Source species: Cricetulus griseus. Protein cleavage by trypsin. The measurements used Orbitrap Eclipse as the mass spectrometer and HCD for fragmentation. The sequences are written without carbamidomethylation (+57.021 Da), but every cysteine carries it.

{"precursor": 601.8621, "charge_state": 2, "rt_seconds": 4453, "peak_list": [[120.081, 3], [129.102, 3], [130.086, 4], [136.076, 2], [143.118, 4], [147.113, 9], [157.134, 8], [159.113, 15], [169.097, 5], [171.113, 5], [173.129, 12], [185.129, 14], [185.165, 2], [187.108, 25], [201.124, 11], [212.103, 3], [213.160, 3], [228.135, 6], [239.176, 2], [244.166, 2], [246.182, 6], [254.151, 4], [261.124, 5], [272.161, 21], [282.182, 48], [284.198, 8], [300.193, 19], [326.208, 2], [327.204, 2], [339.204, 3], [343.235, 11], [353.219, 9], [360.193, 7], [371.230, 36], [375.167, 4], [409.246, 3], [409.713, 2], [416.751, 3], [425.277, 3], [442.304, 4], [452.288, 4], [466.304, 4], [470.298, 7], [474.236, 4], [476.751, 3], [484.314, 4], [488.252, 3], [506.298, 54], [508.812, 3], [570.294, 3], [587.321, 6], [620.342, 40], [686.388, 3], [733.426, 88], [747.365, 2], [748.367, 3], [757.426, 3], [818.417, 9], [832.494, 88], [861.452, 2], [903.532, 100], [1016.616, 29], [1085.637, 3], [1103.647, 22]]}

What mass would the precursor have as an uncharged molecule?
The expression (m/z − 1.00728) × 2 evaluates to 1201.710 Da.

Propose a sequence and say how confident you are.
VSLAVLNPYVK 99%

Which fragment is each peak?
129.102	y1-H2O
130.086	y1-NH3
136.076	imm(Y)
143.118	internal-AV-CO
147.113	y1
157.134	internal-LA-CO
159.113	a2
169.097	b2-H2O
171.113	internal-AV
173.129	internal-SL-CO
185.129	internal-LA
185.165	internal-VL-CO
187.108	b2
201.124	internal-SL
212.103	internal-NP
213.160	internal-VL
228.135	internal-LN
246.182	y2
254.151	internal-SLA-H2O
261.124	internal-PY
272.161	internal-SLA
282.182	b3-H2O
284.198	internal-LAV
300.193	b3
327.204	internal-VLN
343.235	a4
353.219	b4-H2O
360.193	internal-PYV
371.230	b4
375.167	internal-NPY
409.246	y3
416.751	y7^2+
442.304	a5
452.288	b5-H2O
470.298	b5
474.236	internal-NPYV
488.252	internal-LNPY
506.298	y4
508.812	y9^2+
620.342	y5
733.426	y6
832.494	y7
903.532	y8
1016.616	y9
1085.637	y10-H2O
1103.647	y10

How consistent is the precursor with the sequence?
Using the theoretical m/z of 601.8608, one obtains an error of +2.1 ppm.

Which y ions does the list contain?
y1, y2, y3, y4, y5, y6, y7, y8, y9 and y10.